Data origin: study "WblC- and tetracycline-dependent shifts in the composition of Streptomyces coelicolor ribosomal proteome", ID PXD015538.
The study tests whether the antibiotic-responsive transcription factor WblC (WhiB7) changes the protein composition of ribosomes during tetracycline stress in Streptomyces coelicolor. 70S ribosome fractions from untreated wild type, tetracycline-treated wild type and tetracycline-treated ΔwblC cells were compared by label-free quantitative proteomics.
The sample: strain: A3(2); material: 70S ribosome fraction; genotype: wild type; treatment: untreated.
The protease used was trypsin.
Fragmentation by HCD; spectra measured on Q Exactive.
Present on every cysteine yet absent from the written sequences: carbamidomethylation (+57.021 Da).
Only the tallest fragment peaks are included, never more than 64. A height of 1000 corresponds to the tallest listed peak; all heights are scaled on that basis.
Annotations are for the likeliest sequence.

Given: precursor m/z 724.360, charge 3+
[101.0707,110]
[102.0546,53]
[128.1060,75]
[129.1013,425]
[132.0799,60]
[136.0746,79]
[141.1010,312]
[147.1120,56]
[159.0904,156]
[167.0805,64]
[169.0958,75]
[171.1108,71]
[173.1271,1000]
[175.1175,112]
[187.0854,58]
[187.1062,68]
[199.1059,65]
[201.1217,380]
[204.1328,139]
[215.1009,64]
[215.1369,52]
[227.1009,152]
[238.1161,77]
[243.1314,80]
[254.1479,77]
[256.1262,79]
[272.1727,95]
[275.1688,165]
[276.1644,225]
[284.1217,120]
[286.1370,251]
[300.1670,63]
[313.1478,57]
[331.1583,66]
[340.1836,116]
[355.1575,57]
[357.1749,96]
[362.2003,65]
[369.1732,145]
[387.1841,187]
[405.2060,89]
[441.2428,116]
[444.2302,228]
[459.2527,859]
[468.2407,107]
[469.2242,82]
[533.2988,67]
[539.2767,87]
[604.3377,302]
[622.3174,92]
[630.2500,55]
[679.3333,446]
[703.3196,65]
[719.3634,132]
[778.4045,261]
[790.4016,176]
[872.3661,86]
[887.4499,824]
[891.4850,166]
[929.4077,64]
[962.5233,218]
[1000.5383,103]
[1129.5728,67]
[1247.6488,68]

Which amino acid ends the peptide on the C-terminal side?
That is arginine (R).

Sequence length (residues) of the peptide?
It contains 18 residues.

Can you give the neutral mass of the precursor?
The neutral mass is 2170.058 Da, from (m/z − 1.00728) × 3.

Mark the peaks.
imm. E: 102.05
imm. W: 159.09
y1+: 175.12
a2+: 272.17
y2+: 276.16
int. PAD: 284.12
b2+: 300.17
int. PEL: 340.18
int. PADA: 355.16
y7-NH3++: 387.18
y3+: 405.21
y8++: 444.23
int. PELE: 469.22
y4+: 533.30
y5+: 604.34
b5+: 703.32
y6+: 719.36
y7+: 790.40
y8+: 887.45
b7+: 929.41
y9+: 1000.54
y10+: 1129.57

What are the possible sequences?
LWKDCPELELPADAKETR - confident, 99%

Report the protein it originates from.
Ribosomal silencing factor RsfS (rsfS, Q9RDK9), residues 108 to 125.

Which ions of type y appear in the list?
y1, y2, y3, y4, y5, y6, y7, y8, y9 and y10.

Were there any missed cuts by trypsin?
The count is 2, after K3 and K15.